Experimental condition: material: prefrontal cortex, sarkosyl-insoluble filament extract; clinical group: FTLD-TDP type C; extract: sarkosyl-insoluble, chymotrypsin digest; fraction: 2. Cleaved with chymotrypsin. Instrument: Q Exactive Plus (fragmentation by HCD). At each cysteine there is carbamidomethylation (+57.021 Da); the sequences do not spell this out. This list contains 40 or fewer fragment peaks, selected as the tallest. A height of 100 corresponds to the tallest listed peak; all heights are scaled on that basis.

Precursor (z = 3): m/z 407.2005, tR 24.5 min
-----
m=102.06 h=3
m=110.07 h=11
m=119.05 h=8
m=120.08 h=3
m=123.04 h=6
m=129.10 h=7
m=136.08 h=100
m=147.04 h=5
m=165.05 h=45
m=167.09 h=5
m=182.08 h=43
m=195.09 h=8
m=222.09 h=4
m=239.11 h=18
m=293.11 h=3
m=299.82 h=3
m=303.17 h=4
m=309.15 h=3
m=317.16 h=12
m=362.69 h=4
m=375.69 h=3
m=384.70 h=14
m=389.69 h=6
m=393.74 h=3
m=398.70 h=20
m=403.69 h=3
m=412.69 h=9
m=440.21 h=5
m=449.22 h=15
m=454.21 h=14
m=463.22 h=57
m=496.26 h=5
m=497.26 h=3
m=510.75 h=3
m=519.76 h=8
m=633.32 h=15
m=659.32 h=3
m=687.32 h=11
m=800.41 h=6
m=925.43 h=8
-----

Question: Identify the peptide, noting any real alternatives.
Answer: THTRHYELY
Probability correct: 99%

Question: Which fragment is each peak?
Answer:
Imm-E	102.06
Imm-H	110.07
Imm-Y	136.08
y1	182.08
b2	239.11
int(YE)	293.11
b5++	317.16
b6-H2O++	389.69
b6++	398.70
b7-H2O++	454.21
b7++	463.22
b4	496.26
b8-H2O++	510.75
b8++	519.76
b5	633.32
b7	925.43

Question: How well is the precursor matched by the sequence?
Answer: A theoretical m/z of 407.2000 puts the error at +1.2 ppm.

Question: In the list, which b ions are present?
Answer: b2, b4, b5, b6, b7 and b8.

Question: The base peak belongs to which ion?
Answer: Peak m/z 136.08 -> Imm-Y: the immonium ion of tyrosine.